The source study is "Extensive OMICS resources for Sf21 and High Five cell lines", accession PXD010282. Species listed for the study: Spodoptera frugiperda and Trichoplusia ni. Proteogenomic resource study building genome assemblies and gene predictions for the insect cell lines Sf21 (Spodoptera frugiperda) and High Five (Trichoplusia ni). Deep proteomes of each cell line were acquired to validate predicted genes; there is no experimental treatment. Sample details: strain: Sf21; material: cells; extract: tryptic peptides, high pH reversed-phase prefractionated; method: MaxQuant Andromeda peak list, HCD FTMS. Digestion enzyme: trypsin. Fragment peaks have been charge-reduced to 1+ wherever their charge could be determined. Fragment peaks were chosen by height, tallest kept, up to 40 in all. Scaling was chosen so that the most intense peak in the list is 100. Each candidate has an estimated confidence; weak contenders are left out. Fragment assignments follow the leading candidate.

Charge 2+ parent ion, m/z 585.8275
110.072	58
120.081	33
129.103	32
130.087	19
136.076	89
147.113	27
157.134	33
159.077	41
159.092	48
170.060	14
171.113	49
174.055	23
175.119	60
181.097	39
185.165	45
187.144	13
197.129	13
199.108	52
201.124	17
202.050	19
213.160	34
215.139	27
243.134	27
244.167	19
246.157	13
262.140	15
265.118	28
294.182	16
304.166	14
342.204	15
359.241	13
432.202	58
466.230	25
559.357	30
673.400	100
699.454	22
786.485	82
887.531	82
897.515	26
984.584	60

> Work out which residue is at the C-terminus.
R, that is, arginine.

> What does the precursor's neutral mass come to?
1169.640 Da, calculated as (m/z − 1.00728) × 2.

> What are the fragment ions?
y(1) (175.119), y(2) (246.157), y(3) (359.241), y(5) (559.357), y(6) (673.400), y(7) (786.485), y(8) (887.531), y(9) (984.584), a(2) (159.077)

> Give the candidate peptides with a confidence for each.
1. DAPTINSLIAR (0.99)

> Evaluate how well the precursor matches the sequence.
The calculated value is m/z 585.8275, and the resulting error is 0.0 ppm.

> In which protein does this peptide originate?
LOW QUALITY PROTEIN: uncharacterized protein CG5098 (LOC118264380, A0A9R0F5E8, Spodoptera frugiperda), residues 185 to 195; number of other genes with the same peptide: 2.

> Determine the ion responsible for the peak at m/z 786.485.
m/z 786.485 is labelled y(7), which refers to the last 7 residues (INSLIAR), charge 1+.

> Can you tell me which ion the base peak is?
The ion y(6) accounts for m/z 673.400: the last 6 residues (NSLIAR), charge 1+.